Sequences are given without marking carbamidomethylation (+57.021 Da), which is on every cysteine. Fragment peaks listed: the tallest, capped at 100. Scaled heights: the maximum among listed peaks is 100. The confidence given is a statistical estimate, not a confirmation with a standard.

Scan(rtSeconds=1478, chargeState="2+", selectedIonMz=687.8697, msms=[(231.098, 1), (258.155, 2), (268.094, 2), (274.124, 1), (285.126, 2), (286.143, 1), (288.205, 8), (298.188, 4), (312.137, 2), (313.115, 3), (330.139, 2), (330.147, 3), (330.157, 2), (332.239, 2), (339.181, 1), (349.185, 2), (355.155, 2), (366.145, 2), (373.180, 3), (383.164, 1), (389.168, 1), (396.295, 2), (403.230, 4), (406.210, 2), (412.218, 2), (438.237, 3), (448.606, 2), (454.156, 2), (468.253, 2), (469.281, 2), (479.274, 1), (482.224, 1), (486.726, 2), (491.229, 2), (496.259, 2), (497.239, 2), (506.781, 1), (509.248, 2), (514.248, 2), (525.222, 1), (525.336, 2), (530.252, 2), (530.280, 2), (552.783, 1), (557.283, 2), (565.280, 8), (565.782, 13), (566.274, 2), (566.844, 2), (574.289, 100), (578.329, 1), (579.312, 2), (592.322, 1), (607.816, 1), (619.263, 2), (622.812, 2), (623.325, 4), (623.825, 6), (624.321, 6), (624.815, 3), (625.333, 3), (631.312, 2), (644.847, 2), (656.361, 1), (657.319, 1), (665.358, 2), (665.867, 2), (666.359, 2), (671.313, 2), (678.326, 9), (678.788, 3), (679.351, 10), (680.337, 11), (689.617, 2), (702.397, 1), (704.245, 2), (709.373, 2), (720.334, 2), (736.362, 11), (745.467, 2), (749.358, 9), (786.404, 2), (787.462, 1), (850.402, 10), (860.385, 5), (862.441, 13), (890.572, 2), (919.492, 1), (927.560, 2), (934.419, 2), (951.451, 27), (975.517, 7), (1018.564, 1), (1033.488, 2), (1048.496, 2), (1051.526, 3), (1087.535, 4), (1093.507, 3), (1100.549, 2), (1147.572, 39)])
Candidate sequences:
1. KVPVTNGFEDLR [almost certain]
PTMs: none
Calculated mass: 1373.7303 Da
Matched intensity: 54%
Bond coverage: 7 of 11
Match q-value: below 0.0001
Assignments: 288.21 -> y2 | 403.23 -> y3 | 412.22 -> internal-PVTN | 525.34 -> b5 | 565.28 -> y10-H2O²⁺ | 565.78 -> y10-NH3²⁺ | 574.29 -> y10²⁺ | 623.83 -> y11²⁺ | 624.32 -> y11²⁺ isotope | 736.36 -> y6 | 850.40 -> y7 | 934.42 -> y8-NH3 | 951.45 -> y8 | 1033.49 -> y9-NH3 | 1087.54 -> b10 | 1147.57 -> y10

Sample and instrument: The sample comes from Flavobacterium sp. F52. The sample: strain: DSM2064 (UW101); material: whole cells; medium: minimal A medium with xyloglucan. The enzyme used for digestion was trypsin. The mass spectrometer was Orbitrap Fusion.